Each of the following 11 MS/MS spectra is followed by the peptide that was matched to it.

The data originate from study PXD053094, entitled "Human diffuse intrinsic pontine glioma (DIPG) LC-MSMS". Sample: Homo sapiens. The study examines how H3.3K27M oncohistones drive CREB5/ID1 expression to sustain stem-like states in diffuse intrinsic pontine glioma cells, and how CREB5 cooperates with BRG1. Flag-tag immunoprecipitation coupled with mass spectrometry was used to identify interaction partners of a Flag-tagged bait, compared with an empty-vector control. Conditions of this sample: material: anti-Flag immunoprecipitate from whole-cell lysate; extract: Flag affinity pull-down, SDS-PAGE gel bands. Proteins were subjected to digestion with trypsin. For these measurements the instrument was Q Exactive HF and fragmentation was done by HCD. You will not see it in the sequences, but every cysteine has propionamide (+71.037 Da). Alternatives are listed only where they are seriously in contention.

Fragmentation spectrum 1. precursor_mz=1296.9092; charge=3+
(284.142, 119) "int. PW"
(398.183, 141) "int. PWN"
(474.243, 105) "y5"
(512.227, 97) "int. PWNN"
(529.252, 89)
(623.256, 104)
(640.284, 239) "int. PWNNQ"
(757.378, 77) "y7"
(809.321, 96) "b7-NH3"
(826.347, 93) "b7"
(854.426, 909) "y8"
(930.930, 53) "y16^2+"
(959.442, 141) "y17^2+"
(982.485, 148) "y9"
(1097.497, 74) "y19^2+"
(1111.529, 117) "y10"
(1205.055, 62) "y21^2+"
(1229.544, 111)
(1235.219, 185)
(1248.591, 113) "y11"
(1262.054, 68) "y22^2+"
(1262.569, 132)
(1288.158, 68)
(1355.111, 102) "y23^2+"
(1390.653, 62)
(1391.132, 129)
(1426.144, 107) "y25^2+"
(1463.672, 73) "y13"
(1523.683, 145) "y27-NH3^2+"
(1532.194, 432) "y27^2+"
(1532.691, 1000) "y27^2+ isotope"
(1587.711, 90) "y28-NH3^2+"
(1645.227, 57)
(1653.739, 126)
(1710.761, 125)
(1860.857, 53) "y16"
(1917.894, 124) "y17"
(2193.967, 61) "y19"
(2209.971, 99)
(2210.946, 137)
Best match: DAPWNNQPDAAWNSQFEGPWNSQHEQPPWGGGQR - 0.90
Explained intensity: 77%

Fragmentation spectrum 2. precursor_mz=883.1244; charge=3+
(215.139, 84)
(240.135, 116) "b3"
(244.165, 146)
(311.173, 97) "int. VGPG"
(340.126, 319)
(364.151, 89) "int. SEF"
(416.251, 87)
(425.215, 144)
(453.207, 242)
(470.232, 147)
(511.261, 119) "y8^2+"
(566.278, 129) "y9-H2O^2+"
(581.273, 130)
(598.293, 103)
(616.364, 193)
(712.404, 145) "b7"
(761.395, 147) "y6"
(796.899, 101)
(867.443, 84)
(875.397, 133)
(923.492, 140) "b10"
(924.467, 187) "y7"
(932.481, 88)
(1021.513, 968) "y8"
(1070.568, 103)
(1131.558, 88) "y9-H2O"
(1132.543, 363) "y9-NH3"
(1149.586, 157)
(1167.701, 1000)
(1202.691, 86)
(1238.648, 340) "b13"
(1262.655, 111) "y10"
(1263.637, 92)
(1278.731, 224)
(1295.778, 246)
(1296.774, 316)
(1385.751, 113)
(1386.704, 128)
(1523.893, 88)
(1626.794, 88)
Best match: APAPLYVGPGVSEFIQPYLNSHYK - 0.90
Explained intensity: 40%

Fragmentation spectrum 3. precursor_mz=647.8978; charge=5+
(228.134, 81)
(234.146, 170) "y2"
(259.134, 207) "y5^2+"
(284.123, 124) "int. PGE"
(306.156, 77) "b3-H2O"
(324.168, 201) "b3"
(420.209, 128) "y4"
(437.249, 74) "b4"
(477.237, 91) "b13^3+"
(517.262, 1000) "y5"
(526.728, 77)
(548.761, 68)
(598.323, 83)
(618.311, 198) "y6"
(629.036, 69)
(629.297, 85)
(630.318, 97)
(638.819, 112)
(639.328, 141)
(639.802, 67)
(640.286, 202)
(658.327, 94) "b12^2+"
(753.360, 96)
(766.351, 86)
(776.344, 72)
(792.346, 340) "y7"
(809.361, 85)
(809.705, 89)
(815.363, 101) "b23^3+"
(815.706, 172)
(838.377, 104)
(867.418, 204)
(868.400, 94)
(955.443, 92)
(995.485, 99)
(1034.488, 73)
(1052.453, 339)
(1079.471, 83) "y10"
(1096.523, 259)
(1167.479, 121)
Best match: VSHITFAHEVGHNFGSPHDSGTECTPGESK - 0.90
Explained intensity: 48%

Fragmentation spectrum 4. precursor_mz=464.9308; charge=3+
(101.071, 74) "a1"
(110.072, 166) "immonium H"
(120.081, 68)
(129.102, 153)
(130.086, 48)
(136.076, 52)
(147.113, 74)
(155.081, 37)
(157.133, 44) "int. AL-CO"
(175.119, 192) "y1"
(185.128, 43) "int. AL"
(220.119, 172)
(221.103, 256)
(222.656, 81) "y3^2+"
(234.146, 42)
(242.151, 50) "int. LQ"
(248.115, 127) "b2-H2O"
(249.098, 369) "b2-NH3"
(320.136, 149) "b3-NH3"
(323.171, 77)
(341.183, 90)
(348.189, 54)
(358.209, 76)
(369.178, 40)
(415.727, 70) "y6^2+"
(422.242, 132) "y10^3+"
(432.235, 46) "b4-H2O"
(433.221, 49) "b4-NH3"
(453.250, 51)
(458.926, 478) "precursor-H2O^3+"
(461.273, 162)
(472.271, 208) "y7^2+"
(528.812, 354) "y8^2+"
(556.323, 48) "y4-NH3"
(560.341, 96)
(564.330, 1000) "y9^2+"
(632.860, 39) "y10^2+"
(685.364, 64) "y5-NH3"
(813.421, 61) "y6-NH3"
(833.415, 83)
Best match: QHALLQEELRR - 0.99
Explained intensity: 70%

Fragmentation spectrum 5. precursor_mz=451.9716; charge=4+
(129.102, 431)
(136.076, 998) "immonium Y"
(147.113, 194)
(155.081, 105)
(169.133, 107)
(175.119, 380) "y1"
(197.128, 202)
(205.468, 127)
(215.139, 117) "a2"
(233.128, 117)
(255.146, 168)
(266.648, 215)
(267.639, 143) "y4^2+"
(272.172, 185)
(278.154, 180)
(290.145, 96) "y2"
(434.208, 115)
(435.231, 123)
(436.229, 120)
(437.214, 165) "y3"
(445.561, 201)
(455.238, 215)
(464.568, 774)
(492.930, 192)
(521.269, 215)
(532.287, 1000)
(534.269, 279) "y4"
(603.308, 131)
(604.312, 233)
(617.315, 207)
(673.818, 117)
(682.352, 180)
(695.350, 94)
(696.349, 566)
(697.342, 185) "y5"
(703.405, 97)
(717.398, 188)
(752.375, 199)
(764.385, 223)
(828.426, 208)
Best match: EIKDQNDHKYPFDR - 0.90
Explained intensity: 24%

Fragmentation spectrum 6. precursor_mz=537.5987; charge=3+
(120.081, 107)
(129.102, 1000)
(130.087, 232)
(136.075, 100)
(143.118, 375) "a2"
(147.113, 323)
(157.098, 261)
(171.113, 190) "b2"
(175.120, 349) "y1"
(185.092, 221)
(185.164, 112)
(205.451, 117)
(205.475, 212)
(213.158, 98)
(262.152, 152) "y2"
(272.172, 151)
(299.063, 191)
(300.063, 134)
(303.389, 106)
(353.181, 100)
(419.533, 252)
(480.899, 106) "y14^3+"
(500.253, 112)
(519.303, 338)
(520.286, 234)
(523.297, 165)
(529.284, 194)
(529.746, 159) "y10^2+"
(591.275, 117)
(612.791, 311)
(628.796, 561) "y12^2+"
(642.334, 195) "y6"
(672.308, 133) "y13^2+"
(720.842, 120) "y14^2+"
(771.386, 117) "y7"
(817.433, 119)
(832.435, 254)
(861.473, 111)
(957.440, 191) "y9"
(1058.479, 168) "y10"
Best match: AVPSPTTGEEGSVHSR - 0.99
Explained intensity: 33%

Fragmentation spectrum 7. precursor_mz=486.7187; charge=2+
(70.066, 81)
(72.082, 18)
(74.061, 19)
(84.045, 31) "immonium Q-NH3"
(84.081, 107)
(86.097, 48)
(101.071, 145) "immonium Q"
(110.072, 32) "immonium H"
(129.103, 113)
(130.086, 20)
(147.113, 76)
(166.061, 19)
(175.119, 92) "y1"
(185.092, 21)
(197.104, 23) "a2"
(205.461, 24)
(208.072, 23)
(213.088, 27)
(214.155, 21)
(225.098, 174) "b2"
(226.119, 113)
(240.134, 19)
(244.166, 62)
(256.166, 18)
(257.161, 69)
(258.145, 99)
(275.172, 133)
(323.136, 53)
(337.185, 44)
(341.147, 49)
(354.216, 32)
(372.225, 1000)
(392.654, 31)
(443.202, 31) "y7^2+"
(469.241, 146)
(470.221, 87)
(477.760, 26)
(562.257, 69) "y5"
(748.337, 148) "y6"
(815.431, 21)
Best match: SHWSQGDR - 0.99
Explained intensity: 22%

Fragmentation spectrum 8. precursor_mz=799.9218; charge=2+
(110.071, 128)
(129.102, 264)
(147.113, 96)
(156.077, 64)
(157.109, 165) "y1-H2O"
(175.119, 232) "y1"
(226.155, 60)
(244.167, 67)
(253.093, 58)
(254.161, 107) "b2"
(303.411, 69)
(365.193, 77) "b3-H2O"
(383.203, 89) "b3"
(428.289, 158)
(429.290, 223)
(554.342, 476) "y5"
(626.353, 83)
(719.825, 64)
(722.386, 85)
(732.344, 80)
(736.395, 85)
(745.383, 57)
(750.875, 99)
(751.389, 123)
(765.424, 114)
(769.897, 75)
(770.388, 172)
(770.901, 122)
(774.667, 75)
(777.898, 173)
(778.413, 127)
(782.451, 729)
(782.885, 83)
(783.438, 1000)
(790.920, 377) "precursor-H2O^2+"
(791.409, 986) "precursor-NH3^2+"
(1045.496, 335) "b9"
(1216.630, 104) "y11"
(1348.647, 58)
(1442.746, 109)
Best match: RPESFTTPEGPKPR - 0.90
Explained intensity: 39%

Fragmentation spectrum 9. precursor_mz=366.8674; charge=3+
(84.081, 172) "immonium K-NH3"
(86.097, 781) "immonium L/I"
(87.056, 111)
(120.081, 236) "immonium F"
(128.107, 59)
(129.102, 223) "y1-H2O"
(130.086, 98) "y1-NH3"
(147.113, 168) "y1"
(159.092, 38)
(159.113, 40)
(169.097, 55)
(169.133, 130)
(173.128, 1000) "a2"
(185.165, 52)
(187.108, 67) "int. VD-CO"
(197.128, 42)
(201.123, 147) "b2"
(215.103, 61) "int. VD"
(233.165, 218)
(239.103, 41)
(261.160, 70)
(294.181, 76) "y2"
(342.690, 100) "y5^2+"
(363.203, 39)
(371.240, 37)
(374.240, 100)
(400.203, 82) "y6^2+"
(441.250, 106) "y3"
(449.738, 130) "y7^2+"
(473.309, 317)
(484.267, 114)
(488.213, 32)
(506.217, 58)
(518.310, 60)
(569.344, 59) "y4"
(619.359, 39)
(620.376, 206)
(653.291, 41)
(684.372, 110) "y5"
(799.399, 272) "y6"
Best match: SIVDDKFFK - 0.99
Explained intensity: 67%

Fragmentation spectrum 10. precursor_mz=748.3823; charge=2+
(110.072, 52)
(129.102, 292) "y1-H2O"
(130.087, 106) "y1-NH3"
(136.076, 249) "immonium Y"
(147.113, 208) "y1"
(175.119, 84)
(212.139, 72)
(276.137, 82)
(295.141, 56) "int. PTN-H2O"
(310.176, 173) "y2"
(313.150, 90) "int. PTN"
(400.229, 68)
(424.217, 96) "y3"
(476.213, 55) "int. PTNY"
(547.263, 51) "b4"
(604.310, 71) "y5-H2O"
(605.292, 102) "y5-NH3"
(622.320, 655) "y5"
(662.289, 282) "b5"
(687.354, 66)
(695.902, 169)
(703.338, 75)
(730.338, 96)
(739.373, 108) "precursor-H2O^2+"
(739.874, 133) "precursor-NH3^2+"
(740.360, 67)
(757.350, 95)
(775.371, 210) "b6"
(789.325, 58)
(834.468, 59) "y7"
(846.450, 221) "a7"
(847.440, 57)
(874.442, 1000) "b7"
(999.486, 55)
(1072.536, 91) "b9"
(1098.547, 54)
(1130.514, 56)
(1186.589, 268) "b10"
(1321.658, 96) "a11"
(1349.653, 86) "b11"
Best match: FRNEDIVPTNYK - 0.99
Explained intensity: 80%

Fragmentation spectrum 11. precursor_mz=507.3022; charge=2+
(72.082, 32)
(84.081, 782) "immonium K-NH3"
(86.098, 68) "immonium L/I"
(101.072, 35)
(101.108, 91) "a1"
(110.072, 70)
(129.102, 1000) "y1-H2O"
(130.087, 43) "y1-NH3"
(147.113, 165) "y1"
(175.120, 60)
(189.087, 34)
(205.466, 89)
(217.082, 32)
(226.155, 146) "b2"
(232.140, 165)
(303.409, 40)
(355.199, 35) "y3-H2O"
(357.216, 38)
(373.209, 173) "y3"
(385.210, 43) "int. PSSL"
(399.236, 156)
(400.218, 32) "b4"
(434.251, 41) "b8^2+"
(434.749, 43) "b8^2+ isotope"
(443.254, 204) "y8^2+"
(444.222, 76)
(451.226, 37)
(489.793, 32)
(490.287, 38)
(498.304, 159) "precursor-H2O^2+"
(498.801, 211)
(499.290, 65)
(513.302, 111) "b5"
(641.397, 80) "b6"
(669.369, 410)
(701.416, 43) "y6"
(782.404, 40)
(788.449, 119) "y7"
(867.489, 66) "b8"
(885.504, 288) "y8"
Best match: KPSSLKPEK - 0.99
Explained intensity: 69%